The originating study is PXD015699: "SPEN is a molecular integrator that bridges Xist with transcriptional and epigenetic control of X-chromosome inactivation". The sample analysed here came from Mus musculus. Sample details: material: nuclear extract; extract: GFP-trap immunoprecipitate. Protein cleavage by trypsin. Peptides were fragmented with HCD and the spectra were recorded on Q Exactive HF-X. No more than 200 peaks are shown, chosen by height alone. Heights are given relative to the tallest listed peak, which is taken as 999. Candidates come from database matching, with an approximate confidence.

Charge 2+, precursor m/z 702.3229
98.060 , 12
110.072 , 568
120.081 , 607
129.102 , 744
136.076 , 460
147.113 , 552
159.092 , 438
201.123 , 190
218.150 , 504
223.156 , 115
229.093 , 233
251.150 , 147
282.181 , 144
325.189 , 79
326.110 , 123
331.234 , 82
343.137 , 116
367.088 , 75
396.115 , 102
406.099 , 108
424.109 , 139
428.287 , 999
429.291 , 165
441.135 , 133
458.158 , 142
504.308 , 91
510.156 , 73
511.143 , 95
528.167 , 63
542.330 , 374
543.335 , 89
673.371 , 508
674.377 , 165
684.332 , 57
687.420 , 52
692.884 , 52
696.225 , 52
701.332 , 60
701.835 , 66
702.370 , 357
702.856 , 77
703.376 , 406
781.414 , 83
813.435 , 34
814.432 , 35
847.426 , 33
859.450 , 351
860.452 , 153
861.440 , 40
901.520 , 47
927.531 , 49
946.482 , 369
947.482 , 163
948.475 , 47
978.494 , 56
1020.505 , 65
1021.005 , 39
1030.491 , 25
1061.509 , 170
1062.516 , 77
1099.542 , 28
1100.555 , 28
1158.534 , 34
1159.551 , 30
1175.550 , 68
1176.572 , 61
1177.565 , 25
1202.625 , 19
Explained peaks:
129.102 y1-H2O+
147.113 y1+
159.092 imm. W
201.123 y2-NH3+
218.150 y2+
229.093 b3+
282.181 internal PLA
325.189 internal NPL
326.110 b4-NH3+
331.234 y3+
343.137 b4+
428.287 y4+
429.291 y4+ M+1
441.135 b5-NH3+
458.158 b5+
528.167 b6-NH3+
542.330 y5+
543.335 y5+ M+1
673.371 y6+
674.377 y6+ M+1
859.450 y7+
860.452 y7+ M+1
946.482 y8+
947.482 y8+ M+1
1061.509 y9+
1062.516 y9+ M+1
1158.534 y10-NH3+
1175.550 y10+
Best hit: GGNNDSWMNPLAK (near certain, 99%)
Mods: none
Formula: C59H90N18O20S
Theoretical neutral mass: 1402.6299 Da
Precursor mass error: +0.9 ppm
Protein: Trinucleotide repeat-containing gene 6B protein (Tnrc6b, Q8BKI2)
Neutral mass: 1402.631 Da
Residues whose order the peaks leave open: G1-N3